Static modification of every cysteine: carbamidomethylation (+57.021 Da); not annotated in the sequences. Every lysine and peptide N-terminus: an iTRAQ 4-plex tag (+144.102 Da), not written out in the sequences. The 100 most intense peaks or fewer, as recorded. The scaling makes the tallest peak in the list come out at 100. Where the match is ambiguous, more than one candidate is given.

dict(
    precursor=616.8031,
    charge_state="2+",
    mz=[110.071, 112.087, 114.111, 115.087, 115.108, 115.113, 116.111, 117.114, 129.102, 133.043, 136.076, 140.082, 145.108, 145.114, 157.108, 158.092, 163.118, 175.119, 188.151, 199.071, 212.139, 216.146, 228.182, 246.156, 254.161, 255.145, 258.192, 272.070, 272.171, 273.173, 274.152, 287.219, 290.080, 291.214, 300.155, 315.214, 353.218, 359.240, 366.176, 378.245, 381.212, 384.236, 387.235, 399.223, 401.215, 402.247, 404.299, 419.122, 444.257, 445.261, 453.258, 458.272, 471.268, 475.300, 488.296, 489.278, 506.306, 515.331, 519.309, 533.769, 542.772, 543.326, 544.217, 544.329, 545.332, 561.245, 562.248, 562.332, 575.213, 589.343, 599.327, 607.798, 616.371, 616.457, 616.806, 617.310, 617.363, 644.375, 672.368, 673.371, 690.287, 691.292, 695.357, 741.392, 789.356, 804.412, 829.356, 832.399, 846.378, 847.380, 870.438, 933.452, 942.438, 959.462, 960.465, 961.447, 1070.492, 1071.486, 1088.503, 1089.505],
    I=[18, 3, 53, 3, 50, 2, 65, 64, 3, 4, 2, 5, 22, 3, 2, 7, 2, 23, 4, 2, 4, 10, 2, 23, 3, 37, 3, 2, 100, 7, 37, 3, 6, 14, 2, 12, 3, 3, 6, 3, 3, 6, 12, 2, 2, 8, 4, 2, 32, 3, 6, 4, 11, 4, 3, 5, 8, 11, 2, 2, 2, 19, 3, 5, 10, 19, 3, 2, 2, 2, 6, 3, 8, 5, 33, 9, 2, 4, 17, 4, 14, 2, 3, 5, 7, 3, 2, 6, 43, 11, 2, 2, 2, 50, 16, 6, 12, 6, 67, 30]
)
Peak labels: y1 +R 175.119, y2 +P 272.171, y3 +E 401.215, y4 +C 561.245, y5 +E 690.287, y6 +V 789.356, y7 +G 846.378, y8 +L 959.462, b1 +E 274.152, b2 +L 387.235, b3 +G 444.257, b4 +V 543.326, b5 +E 672.368, b6 +C 832.399, b7 +E 961.447, y1-H2O 157.108, y1-NH3 158.092, y2-H2O 254.161, y2-NH3 255.145, y4-NH3 544.217, y7-NH3 829.356, y8-NH3 942.438, a1 246.156, a2 359.240, a4 515.331, a5 644.375, a7 933.452, prec-H2O(2+) 607.798, prec(2+) 616.806, int(EC-H2O) 272.070, int(EC) 290.080, int(LGVE) 399.223, int(ECE) 419.122, immonium R-NH3 112.087, immonium C(cam) 133.043, cleaved tag 145.108, reporter ion 114.111, reporter ion 115.108, reporter ion 115.113, reporter ion 116.111, reporter ion 117.114, y2 13C 273.173, b3 13C 445.261, b4 13C 544.329, y4 13C 562.248, prec(2+) 13C 617.310, b5 13C 673.371, y5 13C 691.292, y7 13C 847.380, y8 13C 960.465
Possible sequences:
1. ELGVECEPR (very strong, 99%)
Theoretical neutral mass: 1231.5989 Da
Mass error: -5.9 ppm
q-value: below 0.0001
Order not fixed by the main ion series: none

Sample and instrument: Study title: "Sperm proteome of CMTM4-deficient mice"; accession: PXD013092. The origin of the sample is Mus musculus. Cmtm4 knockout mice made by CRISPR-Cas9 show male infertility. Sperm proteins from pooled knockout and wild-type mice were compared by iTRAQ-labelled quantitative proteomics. Conditions of this sample: material: sperm; itraq mix: Cmtm4 knockout and wild type. Proteolysis: trypsin. The spectra were recorded on Q Exactive.